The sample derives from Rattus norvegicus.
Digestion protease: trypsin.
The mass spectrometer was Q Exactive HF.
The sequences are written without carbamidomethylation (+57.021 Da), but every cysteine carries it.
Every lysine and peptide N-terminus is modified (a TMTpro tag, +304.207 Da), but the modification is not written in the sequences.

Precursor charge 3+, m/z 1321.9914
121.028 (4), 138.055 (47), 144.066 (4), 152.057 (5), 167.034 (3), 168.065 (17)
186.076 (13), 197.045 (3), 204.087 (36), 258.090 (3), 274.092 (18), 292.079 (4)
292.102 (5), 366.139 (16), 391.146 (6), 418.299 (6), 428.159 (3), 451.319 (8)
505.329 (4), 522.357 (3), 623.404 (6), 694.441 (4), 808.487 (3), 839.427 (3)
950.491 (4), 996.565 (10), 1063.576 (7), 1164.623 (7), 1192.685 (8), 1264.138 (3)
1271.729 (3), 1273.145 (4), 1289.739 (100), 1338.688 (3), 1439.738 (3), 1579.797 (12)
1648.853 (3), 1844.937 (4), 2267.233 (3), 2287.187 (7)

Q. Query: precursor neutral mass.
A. (m/z − 1.00728) × 3 = 3962.952 Da.

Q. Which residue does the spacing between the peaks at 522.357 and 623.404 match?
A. The interval measures 101.047 and matches threonine (T), residue mass 101.048.

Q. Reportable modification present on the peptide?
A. Yes. Present: phosphorylation on S13.

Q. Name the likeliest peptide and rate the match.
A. ISPCSTLTSSTAS[Phospho]PPASSPCSTLPPVSTNATAK (probable, 95%)

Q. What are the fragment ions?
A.
451.319 y1
522.357 y2
623.404 y3
694.441 y4
808.487 y5
996.565 y7
1192.685 y9
1289.739 y10
2287.187 y20
418.299 b1
505.329 b2
950.491 b6
1063.576 b7
1164.623 b8
1338.688 b10
1439.738 b11
1271.729 y10-H2O
1579.797 b13-H3PO4
1844.937 b16-H3PO4
258.090 internal PC